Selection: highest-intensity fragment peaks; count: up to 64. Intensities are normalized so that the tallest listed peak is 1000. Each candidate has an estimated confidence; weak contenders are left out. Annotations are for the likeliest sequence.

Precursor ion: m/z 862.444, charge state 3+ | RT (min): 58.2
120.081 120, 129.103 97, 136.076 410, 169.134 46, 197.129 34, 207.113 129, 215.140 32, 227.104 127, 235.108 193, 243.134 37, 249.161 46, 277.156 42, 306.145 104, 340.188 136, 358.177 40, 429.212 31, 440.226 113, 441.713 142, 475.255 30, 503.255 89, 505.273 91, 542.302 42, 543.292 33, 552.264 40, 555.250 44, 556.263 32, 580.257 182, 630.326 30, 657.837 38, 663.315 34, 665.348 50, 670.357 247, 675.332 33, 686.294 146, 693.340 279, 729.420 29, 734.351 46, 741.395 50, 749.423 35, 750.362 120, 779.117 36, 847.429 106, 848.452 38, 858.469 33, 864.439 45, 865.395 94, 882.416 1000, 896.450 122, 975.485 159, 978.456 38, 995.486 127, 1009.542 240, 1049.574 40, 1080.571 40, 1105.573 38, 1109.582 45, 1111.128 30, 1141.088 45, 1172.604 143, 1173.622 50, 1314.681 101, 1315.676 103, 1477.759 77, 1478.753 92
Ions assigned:
ion	m/z
y4	440.226
y5 +D	555.250
y6 +M	686.294
y8 +PV	882.416
y8++	441.713
y9 +L	995.486
b2 +SF	235.108
b3 +A	306.145
b6 +PPY	663.315
b7 +A	734.351
b8 +L	847.429
b9 +Q	975.485
b12 +PEL	1314.681
b13 +Y	1477.759
y8-NH3	865.395
y9-NH3	978.456
a2	207.113
int(PV-CO)	169.134
int(PV)	197.129
int(EL-CO)	215.140
int(PE)	227.104
int(EL)	243.134
int(LY-CO)	249.161
int(LY)	277.156
int(PEL)	340.188
int(PPY)	358.177
int(APPY)	429.212
int(PPYAL)	542.302
int(PVMDH)	580.257
int(PPYALQ)	670.357
int(PVMDHL)	693.340
int(PELYLL)	729.420
imm. F	120.081
imm. Y	136.076
b12 13C	1315.676
b13 13C	1478.753
Sequence: SFAPPYALQPELYLLPVMDHLGN (near certain, 99%)
Calculated monoisotopic mass: 2584.3036 Da | Source protein: Spermatogenesis-associated protein 1 (SPATA1, Q5VX52) | Location: 122-144 | Measured neutral mass: 2584.310 Da

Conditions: Organism: Homo sapiens. Tandem mass spectra were obtained by HCD.